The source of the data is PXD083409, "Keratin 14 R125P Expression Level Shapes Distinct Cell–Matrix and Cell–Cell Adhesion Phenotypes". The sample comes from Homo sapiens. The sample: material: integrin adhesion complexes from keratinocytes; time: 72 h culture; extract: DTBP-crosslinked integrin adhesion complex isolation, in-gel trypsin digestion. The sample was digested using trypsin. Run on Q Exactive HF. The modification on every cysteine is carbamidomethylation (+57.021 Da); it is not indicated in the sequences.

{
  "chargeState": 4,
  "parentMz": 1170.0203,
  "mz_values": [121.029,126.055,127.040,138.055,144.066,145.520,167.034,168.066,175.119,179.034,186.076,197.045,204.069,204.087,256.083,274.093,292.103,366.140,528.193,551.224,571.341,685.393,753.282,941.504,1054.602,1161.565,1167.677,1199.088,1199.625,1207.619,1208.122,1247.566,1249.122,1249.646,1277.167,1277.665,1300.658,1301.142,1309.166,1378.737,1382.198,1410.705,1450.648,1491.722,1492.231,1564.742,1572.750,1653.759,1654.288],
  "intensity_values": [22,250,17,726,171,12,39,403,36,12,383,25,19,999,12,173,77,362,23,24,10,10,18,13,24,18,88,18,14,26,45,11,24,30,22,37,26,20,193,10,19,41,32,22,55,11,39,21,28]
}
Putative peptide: KIESINQQLLPLGN[Glycan:HexNAc5Hex5Fuc1NeuAc1]ISDNM[Oxidation]DR - probable, 90%
Precursor mass error: +2.3 ppm
Matched intensity: 84%
Protein's organism: Homo sapiens
Observed mass: 4676.052 Da
Ions assigned: 138.055 (HexNAc fragment oxonium), 144.066 (HexNAc fragment oxonium), 168.066 (HexNAc-2H2O oxonium), 175.119 (y1), 186.076 (HexNAc-H2O oxonium), 204.087 (HexNAc oxonium), 274.093 (NeuAc-H2O oxonium), 292.103 (NeuAc oxonium), 366.140 (HexHexNAc oxonium), 528.193 (Hex2HexNAc oxonium), 551.224 (y4), 571.341 (b5), 685.393 (b6), 753.282 (y6), 941.504 (b8), 1167.677 (b10), 1207.619 (Y0++), 1208.122 (Y0++ 13C), 1247.566 (y11), 1309.166 (Y1++), 1382.198 (Y1+Fuc++), 1410.705 (Y2++), 1491.722 (Y3++), 1492.231 (Y3++ 13C), 1572.750 (Y4++)